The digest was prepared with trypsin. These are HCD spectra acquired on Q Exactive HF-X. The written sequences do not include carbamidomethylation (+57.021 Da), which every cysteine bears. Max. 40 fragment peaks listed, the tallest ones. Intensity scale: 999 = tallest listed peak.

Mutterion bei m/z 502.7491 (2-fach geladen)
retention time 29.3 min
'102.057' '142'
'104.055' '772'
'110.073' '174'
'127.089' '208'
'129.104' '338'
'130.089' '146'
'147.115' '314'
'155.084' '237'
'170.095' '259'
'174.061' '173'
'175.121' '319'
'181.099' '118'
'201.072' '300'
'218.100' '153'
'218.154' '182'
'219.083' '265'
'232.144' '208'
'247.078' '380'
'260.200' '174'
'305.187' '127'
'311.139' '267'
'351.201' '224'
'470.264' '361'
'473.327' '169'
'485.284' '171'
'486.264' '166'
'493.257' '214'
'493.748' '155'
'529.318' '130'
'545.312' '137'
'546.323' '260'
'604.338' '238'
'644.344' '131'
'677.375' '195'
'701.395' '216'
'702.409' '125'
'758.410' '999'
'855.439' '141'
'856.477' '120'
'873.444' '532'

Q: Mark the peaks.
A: y1 (147.115), y2 (218.154), y6 (604.338), y7 (701.395), y7(2+) (351.201), y8 (758.410), y9 (873.444), b2 (247.078), y1-H2O (129.104), y1-NH3 (130.089), y9-H2O (855.439), a2 (219.083), GP-CO internal (127.089), GP internal (155.084), E immonium (102.057), M immonium (104.055)

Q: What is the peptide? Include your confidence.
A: MDGPSAEVAK
Estimated confidence: very high